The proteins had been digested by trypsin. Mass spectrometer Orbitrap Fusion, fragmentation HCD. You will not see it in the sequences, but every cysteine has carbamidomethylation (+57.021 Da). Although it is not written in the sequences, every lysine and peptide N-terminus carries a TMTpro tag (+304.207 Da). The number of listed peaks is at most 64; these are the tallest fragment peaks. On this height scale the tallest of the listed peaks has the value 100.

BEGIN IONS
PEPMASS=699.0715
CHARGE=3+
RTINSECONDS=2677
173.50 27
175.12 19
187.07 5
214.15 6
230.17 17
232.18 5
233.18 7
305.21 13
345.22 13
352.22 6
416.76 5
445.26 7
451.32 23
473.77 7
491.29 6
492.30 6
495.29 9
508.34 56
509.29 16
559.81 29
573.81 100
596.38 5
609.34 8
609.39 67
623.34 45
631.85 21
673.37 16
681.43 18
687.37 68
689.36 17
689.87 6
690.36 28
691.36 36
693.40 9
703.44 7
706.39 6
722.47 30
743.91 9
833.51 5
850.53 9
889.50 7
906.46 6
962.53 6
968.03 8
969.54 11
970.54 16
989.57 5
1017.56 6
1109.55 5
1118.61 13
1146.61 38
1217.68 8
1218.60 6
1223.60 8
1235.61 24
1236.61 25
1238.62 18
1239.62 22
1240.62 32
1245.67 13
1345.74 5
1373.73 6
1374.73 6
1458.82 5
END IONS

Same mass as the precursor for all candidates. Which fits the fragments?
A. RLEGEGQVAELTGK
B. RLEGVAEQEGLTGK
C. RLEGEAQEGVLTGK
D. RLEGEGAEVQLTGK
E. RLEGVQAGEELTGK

D
In terms of matched b and y ions, the counts are 12 for A, 9 for B, 11 for C, 19 for D and 9 for E.

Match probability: 99%
Peak identities: 573.81 is b8++; 687.37 is b10++; 609.39 is y3; 508.34 is y2; 623.34 is b9++; 1146.61 is b8; 722.47 is y4; 451.32 is y1; 509.29 is b7++; 305.21 is intact tag; 1118.61 is a8; 1245.67 is b9; 850.53 is y5; 693.40 is precursor-NH3+++; 743.91 is b11++; 1217.68 is a9; 889.50 is b5; 473.77 is b6++; 445.26 is b5++; 703.44 is b3; 1017.56 is b7; 352.22 is b3++; 1374.73 is b10 iso1; 1373.73 is b10; 989.57 is a7; 1345.74 is a10; 416.76 is y5-H2O++; 833.51 is y5-NH3; 187.07 is internal EG